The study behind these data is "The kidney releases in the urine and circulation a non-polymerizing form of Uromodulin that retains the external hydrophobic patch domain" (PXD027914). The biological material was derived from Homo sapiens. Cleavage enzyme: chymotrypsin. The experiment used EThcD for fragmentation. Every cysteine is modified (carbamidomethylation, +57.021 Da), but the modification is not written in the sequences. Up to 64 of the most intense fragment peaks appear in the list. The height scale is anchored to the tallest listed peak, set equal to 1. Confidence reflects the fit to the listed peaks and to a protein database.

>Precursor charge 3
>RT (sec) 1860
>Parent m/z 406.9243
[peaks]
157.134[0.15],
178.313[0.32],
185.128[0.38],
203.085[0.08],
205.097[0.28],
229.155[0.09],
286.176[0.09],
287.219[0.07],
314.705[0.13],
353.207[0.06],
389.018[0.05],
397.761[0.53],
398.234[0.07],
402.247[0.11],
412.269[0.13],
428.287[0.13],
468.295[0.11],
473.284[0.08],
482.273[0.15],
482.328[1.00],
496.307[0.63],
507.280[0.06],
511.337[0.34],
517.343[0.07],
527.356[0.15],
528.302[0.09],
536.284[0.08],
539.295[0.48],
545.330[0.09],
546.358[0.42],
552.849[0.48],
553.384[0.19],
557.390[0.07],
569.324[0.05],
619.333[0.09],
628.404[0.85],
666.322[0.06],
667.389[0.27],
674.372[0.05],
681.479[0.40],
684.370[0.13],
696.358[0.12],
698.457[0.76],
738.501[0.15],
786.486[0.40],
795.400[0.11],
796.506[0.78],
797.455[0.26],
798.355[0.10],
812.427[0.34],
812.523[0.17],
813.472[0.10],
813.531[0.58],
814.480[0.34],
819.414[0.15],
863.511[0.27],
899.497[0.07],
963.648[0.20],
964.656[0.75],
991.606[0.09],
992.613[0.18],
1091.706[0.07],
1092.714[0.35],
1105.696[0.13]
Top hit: (pyro)-QQKPGKVPKLL
ID confidence: 0.99
Modifications: cyclisation to pyroglutamate on the N-terminus
Chemical formula: C57H99N15O14
Error: +1.2 ppm
Matched intensity: 38%
Backbone bonds with an ion: 8 of 10
Organism: Homo sapiens
Measured neutral mass: 1217.751 Da
Order not shown by the fragments: K3-P4, V7-P8
Interpreted peaks: 553.384 (z5), 681.479 (z6), 738.501 (z7), 963.648 (z9), 482.328 (z9^2+), 1091.706 (z10), 546.358 (z10^2+), 482.273 (c4), 539.295 (c5), 667.389 (c6), 863.511 (c8), 991.606 (c9), 496.307 (c9^2+), 552.849 (c10^2+), 964.656 (z9+1), 1092.714 (z10+1)